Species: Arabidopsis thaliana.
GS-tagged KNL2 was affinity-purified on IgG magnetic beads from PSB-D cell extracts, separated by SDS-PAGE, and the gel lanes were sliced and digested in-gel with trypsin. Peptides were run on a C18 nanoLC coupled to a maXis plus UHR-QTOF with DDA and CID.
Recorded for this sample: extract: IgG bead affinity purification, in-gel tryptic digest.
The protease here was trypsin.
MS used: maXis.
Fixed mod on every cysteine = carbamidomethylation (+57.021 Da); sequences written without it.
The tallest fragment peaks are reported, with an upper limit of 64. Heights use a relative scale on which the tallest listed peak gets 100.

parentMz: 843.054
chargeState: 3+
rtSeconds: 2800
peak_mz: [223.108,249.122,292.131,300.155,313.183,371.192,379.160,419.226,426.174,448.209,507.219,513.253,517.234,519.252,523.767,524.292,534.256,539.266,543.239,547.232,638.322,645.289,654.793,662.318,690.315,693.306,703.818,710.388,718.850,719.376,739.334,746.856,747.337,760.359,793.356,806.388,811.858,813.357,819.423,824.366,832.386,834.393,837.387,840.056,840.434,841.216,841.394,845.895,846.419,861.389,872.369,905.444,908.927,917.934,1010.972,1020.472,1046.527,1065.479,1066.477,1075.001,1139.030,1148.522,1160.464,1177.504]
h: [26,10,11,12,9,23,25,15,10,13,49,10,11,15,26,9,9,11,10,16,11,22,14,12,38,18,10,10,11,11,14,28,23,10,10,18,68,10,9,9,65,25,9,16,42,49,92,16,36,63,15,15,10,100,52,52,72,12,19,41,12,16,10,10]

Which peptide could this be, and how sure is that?
SYQQWLVESNDNHTDVSTFTR [almost certain, 99%]

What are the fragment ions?
710.388,y6
703.818,y12 2+
747.337,y13 2+
811.858,y14 2+
861.389,y15 2+
917.934,y16 2+
1010.972,y17 2+
1075.001,y18 2+
1139.030,y19 2+
379.160,b3
507.219,b4
693.306,b5
806.388,b6
905.444,b7
908.927,y16-H2O 2+
1066.477,y18-NH3 2+
223.108,a2
837.387,prec-NH3 3+

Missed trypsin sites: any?
Missed sites: 0.